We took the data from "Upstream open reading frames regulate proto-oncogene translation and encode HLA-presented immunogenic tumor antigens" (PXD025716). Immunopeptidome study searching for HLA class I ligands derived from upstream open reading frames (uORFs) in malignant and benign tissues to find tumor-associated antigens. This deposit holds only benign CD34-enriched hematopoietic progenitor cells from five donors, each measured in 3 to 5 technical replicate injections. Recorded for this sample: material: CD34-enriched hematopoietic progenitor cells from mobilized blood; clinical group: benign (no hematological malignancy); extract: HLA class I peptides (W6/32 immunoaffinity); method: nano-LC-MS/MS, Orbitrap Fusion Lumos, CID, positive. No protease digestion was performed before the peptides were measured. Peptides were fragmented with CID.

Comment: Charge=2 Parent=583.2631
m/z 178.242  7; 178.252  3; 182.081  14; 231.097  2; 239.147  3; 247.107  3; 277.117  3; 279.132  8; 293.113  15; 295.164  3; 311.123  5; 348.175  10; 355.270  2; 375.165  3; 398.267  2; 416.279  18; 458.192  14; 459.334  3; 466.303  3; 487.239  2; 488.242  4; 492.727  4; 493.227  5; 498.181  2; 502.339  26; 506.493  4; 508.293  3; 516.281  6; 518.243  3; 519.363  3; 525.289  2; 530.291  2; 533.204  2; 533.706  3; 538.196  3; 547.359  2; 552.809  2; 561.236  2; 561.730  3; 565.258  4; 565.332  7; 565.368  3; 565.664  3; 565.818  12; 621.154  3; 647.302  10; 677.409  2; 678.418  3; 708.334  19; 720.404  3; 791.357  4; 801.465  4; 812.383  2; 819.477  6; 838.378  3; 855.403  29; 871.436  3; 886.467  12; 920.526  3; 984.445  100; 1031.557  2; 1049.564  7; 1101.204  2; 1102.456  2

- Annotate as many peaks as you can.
    182.08 y1
  277.12 FE internal
  293.11 y2-H2O
  311.12 y2
  375.17 b3
  458.19 y3
  708.33 b6
  791.36 y6
  838.38 b7-NH3
  855.40 b7
  984.45 b8

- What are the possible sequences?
  NPYYGLFEY
Probability correct: 0.99